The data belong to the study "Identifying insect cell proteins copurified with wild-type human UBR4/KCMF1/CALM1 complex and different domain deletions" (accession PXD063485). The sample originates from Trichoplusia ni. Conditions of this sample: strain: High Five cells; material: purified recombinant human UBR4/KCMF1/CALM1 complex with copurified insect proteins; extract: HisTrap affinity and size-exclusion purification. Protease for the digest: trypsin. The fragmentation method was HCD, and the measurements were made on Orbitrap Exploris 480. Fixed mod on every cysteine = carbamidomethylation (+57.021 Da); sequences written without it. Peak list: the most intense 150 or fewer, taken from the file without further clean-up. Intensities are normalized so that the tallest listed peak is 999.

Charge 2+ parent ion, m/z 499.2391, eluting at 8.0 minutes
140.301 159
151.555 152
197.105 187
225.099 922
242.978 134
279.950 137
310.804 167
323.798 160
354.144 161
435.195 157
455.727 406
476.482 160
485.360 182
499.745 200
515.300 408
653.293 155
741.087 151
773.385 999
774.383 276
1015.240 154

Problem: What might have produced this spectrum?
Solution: SHEEPRDK (confident)

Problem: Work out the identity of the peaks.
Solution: y4+ 515.300, y6+ 773.385, y7++ 455.727, b2+ 225.099, b3+ 354.144, a2+ 197.105, y6+ isotope 774.383

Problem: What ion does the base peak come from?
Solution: m/z 773.385 is assigned as y6+, that is, the last 6 residues (EEPRDK), charge 1+.

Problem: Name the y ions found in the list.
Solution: y4, y6 and y7.

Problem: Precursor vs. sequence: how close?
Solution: Against the calculated m/z of 499.2385, the error is +1.2 ppm.